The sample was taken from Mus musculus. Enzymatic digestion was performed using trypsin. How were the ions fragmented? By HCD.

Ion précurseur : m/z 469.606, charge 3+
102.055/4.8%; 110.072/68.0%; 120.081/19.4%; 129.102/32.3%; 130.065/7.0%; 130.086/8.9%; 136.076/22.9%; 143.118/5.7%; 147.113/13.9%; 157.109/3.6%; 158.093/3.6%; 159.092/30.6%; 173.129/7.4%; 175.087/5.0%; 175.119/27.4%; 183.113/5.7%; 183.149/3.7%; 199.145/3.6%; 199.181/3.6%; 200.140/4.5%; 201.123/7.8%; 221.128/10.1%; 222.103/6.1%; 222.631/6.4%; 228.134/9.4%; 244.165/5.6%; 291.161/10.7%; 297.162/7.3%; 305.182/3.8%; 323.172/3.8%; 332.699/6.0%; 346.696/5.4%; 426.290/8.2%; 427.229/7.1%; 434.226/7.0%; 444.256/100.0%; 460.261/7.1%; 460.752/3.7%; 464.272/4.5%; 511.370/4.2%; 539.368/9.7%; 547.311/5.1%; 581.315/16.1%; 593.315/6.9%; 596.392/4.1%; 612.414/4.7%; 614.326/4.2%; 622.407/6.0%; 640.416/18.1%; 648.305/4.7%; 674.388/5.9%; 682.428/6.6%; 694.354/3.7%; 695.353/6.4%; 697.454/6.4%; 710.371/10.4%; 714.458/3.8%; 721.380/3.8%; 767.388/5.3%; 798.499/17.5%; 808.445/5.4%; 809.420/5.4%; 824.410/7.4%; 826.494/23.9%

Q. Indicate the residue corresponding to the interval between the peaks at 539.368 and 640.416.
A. The observed gap, 101.048, agrees with the residue mass of threonine (T), 101.048.

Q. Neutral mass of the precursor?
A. 1405.796 Da, obtained as 3 × (m/z − 1.00728).

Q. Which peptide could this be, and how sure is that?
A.
  RVGIITWHPTAR: confident

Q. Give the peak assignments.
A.
175.119: y1 +R
444.256: y4 +PTA
222.631: y4++
581.315: y5 +H
291.161: y5++
767.388: y6 +W
539.368: b5
640.416: b6 +T
826.494: b7 +W
157.109: y1-H2O
158.093: y1-NH3
427.229: y4-NH3
120.081: b2-NH3++
622.407: b6-H2O
511.370: a5
798.499: a7
110.072: Imm-H
159.092: Imm-W